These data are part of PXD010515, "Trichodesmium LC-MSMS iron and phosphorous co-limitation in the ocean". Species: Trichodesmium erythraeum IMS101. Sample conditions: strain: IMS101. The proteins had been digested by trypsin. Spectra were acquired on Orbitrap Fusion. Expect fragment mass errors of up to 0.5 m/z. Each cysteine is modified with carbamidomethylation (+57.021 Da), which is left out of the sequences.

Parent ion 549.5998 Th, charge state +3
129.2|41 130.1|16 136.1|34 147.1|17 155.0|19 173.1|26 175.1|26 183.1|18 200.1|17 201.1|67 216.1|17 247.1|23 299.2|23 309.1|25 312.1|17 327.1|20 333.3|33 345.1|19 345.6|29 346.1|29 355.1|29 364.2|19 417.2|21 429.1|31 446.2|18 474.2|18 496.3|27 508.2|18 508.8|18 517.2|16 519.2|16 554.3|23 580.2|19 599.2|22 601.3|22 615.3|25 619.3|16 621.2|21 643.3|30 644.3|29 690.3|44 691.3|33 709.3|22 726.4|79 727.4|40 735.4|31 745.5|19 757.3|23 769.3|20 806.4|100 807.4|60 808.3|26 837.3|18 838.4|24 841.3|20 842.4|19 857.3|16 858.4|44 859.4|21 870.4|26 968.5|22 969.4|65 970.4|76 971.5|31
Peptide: QAVM(+15.99)NTQNTFYSVK - very strong
Calculated mass: 1645.7770 Da
Backbone bonds with an ion: 8 of 13
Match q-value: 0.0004
Order taken from the database: Q1-A2, N5-Q7, N8-T9, S12-V13
Peak annotations: y1 147.1, y3 333.3, y4 496.3, y5 643.3, y7 858.4, y10 2+ 601.3, b2 200.1, b3 299.2, b4 446.2, y1-H2O 129.2, b2-NH3 183.1, immonium Y 136.1, y7 13C 859.4